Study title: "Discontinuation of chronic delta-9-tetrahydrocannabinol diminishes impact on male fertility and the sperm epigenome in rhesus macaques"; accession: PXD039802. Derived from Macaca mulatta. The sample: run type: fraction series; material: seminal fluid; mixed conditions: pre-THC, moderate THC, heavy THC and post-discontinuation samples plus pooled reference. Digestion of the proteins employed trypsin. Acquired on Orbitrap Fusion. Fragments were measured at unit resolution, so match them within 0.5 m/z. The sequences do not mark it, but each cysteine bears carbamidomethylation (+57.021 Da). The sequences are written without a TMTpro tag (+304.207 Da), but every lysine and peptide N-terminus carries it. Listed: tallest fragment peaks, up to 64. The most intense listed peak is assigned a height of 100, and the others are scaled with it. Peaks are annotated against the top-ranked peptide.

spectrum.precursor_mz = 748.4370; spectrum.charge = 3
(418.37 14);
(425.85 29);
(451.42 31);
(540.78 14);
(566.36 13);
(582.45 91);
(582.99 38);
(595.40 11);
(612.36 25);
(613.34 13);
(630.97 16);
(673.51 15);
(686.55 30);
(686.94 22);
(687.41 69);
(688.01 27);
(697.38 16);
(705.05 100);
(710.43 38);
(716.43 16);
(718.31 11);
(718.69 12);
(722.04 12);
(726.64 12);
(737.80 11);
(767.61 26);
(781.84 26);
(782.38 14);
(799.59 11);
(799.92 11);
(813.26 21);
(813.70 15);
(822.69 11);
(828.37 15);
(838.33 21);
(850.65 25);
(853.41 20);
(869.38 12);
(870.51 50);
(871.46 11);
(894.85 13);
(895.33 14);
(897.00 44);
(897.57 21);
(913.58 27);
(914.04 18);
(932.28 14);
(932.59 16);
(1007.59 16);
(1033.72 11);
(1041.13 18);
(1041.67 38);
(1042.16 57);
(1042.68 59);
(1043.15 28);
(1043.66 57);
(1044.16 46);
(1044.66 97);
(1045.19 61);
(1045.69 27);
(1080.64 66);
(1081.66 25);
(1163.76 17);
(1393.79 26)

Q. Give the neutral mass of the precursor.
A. M = (m/z − 1.00728) × 3 = 2242.289 Da.

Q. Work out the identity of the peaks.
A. 582.45 = b(5)++, 687.41 = b(7)++, 1080.64 = y(7), 870.51 = y(5), 897.00 = b(11)++, 710.43 = y(4), 451.42 = y(1), 425.85 = b(2)++, 913.58 = y(11)++, 1393.79 = y(10), 767.61 = b(8)++, 1081.66 = y(7) isotope, 850.65 = b(2), 1163.76 = b(5), 630.97 = b(6)++, 697.38 = y(10)++, 418.37 = b(1), 540.78 = y(7)++, 566.36 = y(2), 871.46 = y(5) isotope, 822.69 = a(2)

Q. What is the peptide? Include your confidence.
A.
#1 IKPSEPICGSDK (99%)

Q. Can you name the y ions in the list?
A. y1, y2, y4, y5, y7, y10 and y11.

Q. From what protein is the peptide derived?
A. Serine peptidase inhibitor Kazal type 8 (putative) (SPINK8, A0A1D5QTU0), residues 55 to 66 (not unique: other genes encoding it, 1).

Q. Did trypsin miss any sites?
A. Zero missed sites.

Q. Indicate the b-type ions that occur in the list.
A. b1, b2, b5, b6, b7, b8 and b11.